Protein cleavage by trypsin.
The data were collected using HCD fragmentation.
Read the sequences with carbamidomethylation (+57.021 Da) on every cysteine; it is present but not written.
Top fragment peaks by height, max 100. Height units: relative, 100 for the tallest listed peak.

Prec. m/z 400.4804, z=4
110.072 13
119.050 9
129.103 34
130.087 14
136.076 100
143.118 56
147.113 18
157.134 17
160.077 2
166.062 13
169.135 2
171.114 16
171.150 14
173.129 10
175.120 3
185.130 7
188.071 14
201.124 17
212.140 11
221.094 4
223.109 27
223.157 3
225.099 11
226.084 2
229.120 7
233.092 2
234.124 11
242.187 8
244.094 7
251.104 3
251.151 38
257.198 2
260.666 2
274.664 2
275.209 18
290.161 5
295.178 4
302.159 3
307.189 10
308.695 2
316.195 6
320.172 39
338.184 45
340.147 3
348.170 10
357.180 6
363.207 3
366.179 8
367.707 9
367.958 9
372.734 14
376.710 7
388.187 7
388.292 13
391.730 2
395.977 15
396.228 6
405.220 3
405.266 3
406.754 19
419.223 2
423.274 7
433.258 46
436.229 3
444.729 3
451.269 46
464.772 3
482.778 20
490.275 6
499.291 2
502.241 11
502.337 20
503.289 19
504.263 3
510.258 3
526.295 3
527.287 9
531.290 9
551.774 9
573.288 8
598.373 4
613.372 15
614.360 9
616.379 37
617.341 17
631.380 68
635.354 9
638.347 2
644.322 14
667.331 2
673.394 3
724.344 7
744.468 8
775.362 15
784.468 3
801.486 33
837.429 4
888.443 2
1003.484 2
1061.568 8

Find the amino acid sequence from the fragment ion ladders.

A neutral mass of 1597.892 Da follows from the precursor at m/z 400.4804 with charge 4+.

Stepping through the y ions from the C-terminus, beginning from water plus a proton (19.018):
y1 147.113: +128.095 = K
y2 275.209: +128.096 = K
y3 388.292: +113.083 = L/I
y4 502.337: +114.045 = N
y5 631.380: +129.043 = E
y6 744.468: +113.088 = L/I
y7 801.486: +57.018 = G
Last y ion to MH+: 797.41 = a gap, left open

Starting from a proton (1.007), the b series reads from the N-terminus:
b2 251.151: +250.144 = a gap (could be H + L/I, in either order)
b3 338.184: +87.033 = S
b4 451.269: +113.085 = L/I
b6 635.354: +184.085 = a gap (could be P + S, in either order)

b 635.354 plus y 801.486 differs from the neutral mass plus two protons by 163.07 = Y

These steps get as far as [gap 250.144]SL[gap 184.085]YGLENLKK, leaving the gaps open. Leu and Ile weigh the same, so both are written L.

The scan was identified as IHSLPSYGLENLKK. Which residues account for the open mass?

250.144 Da is IH, whose residues add up to 250.143.
184.085 Da is PS, whose residues add up to 184.085.
The peptide's calculated mass is 1597.883 Da.

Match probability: 99%
Peak labels:
- 147.113: y1
- 275.209: y2
- 388.292: y3
- 502.337: y4
- 631.380: y5
- 316.195: y5++
- 744.468: y6
- 372.734: y6++
- 801.486: y7
- 482.778: y8++
- 526.295: y9++
- 251.151: b2
- 338.184: b3
- 451.269: b4
- 274.664: b5++
- 635.354: b6
- 129.103: y1-H2O
- 130.087: y1-NH3
- 257.198: y2-H2O
- 613.372: y5-H2O
- 307.189: y5-H2O++
- 320.172: b3-H2O
- 433.258: b4-H2O
- 617.341: b6-H2O
- 837.429: b8-H2O
- 223.157: a2
- 423.274: a4
- 395.977: p-H2O++++
- 143.118: internal GL-CO
- 171.114: internal GL
- 173.129: internal SL-CO
- 201.124: internal SL
- 221.094: internal YG
- 223.109: internal SY-CO
- 225.099: internal HS
- 226.084: internal EN-H2O
- 233.092: internal SY-H2O
- 242.187: internal LK
- 244.094: internal EN
- 251.104: internal SY
- 357.180: internal LEN
- 110.072: imm(H)
- 136.076: imm(Y)
- 396.228: p-H2O++++ 13C